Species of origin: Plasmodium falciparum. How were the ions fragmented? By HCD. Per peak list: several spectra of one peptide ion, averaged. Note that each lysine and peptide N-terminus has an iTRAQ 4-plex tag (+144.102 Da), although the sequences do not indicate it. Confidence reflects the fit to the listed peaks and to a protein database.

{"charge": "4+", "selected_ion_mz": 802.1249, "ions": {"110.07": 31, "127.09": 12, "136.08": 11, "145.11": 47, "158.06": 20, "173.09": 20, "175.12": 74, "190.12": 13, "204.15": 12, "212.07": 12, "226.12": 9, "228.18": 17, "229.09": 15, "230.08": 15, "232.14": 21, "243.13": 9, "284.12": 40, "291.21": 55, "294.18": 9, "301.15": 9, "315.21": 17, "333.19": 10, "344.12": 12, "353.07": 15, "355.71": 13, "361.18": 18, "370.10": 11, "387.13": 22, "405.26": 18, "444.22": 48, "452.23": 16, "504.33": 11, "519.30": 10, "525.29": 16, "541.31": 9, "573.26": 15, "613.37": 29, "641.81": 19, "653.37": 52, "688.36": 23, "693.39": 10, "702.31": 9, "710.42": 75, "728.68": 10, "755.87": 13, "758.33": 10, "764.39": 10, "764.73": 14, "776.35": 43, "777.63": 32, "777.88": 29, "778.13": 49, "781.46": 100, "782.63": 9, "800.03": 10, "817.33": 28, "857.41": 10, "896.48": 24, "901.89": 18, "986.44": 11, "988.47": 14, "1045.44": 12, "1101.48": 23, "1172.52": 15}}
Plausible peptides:
- SET[Phospho]EEDLDLERDEDKHDAPPVIER | near certain
PTMs: phosphorylation on T3 | Molecular formula: C125[13C]6H210N35[15N]2O54P | Theoretical neutral mass: 3204.4703 Da | Intensity explained: 60% | Backbone bonds with an ion: 9 of 23 | Order taken from the database: T3-D8, L9-D14, K15-H16, P20-E23
Ion assignments:
110.07	Imm-H
145.11	tag ion
175.12	y1
204.15	a1
232.14	b1
243.13	internal-LE
284.12	internal-DAP
294.18	internal-PPV
333.19	a2
355.71	y6^2+
361.18	b2
444.22	b3-H3PO4
525.29	internal-DKH
573.26	b4-H3PO4
613.37	y5
653.37	y10^2+
688.36	y16^3+
693.39	y6-NH3
702.31	b5-H3PO4
710.42	y6
777.63	precursor-H3PO4^4+
777.88	precursor-H3PO4^4+ iso1
778.13	precursor-H3PO4^4+ iso2
781.46	y7
817.33	b6-H3PO4
896.48	y8
901.89	b14-H3PO4^2+
1045.44	b8-H3PO4